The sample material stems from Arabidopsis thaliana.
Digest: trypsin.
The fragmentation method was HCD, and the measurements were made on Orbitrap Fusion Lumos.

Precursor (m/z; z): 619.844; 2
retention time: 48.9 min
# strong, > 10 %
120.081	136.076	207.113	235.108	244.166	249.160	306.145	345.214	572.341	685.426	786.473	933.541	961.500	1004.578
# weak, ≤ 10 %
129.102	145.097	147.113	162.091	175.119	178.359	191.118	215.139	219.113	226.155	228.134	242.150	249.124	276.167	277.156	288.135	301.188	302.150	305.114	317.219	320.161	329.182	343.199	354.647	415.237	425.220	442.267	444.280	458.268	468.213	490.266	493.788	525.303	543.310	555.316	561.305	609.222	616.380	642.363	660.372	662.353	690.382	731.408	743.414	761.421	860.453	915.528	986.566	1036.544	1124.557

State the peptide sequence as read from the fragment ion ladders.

The neutral mass is 1237.673 Da for the 2+ precursor at m/z 619.844.

y ions: C-terminus first, starting mass water plus a proton (19.018):
y1 147.113: +128.095 = K
y2 244.166: +97.053 = P
y3 345.214: +101.048 = T
y4 444.280: +99.066 = V
y5 572.341: +128.061 = Q
y6 685.426: +113.085 = L/I
y7 786.473: +101.047 = T
y8 933.541: +147.068 = F
y9 1004.578: +71.037 = A
Subtract the last y ion from the whole peptide (MH+): 234.10 = a gap that fits A + Y, or F + S, or H + P (order open)

From a start of one proton (1.007), the b ions read from the N-terminal end:
b2 235.108: +234.101 = a gap that fits A + Y, or F + S, or H + P (order open)
b3 306.145: +71.037 = A

Result: {234.101}AFTLQVTPK, incomplete where a mass is shown. L stands for leucine or isoleucine, which have the same mass.

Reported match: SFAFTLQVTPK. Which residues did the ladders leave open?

234.101: SF, 234.100 by calculation
The whole peptide comes to 1237.671 Da, against 1237.673 measured.

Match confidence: near certain, 99%
Annotation: y1 at 147.113; y2 at 244.166; y3 at 345.214; y4 at 444.280; y5 at 572.341; y6 at 685.426; y7 at 786.473; y8 at 933.541; y9 at 1004.578; b2 at 235.108; b3 at 306.145; y1-H2O at 129.102; y2-H2O at 226.155; y5-NH3 at 555.316; y8-H2O at 915.528; y8-H2O++ at 458.268; y9-H2O at 986.566; y9-H2O++ at 493.788; b3-H2O at 288.135; a2 at 207.113; internal FA-CO at 191.118; internal TL at 215.139; internal FA at 219.113; internal QV at 228.134; internal LQ at 242.150; internal FT at 249.124; internal AFT-H2O at 302.150; internal AFT at 320.161; internal QVT at 329.182; internal TLQ at 343.199; internal TLQV at 442.267; internal FTLQ at 490.266; F immonium at 120.081